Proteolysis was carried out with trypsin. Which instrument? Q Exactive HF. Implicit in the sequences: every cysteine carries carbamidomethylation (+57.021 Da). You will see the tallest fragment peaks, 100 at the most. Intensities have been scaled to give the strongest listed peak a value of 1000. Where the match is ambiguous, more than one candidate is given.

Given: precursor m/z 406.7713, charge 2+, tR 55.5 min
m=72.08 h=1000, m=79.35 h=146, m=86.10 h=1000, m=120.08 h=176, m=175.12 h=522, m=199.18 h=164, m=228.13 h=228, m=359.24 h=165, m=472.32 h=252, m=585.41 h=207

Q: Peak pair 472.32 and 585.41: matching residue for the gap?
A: That is a gap of 113.09, so it matches leucine or isoleucine (L/I) (residue mass 113.08).

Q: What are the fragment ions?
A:
175.12 y1
359.24 y3
472.32 y4
585.41 y5
228.13 b3
72.08 immonium V
86.10 immonium L/I

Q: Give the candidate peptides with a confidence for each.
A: AGVLLALR
Reliability: 99%

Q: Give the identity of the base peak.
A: At m/z 72.08: immonium V, corresponding to the immonium ion of valine.